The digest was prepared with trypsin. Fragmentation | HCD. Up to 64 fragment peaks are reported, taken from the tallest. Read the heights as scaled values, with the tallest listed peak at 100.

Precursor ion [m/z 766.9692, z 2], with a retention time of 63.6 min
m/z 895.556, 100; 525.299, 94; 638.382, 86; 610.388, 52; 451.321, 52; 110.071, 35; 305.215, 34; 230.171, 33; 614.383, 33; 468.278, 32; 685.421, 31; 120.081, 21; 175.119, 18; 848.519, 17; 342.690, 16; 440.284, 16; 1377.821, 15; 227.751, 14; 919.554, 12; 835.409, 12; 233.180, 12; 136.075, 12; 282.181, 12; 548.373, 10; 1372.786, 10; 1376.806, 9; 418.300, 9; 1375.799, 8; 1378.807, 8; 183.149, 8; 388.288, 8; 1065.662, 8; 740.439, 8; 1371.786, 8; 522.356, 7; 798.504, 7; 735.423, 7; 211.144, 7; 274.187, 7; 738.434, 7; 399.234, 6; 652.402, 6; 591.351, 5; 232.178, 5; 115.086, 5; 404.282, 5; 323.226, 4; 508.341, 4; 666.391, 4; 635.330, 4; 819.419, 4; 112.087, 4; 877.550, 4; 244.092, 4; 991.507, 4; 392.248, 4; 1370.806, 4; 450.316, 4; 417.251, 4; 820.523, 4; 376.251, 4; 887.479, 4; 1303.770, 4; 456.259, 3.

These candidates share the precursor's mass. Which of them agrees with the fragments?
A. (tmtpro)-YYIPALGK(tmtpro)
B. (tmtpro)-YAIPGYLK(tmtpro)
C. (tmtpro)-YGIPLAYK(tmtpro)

It is C, (tmtpro)-YGIPLAYK(tmtpro). Series b and y, matched ions: 4 for A, 4 for B and 11 for C.

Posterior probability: 0.99
Identified fragments:
m/z 136.075: imm(Y)
m/z 183.149: int IP-CO
m/z 211.144: int IP
m/z 282.181: int PLA
m/z 305.215: cleaved tag
m/z 440.284: a_1
m/z 451.321: y_1
m/z 468.278: b_1
m/z 525.299: b_2
m/z 610.388: a_3
m/z 614.383: y_2
m/z 638.382: b_3
m/z 685.421: y_3
m/z 798.504: y_4
m/z 820.523: a_5
m/z 848.519: b_5
m/z 895.556: y_5
m/z 919.554: b_6
m/z 1065.662: y_7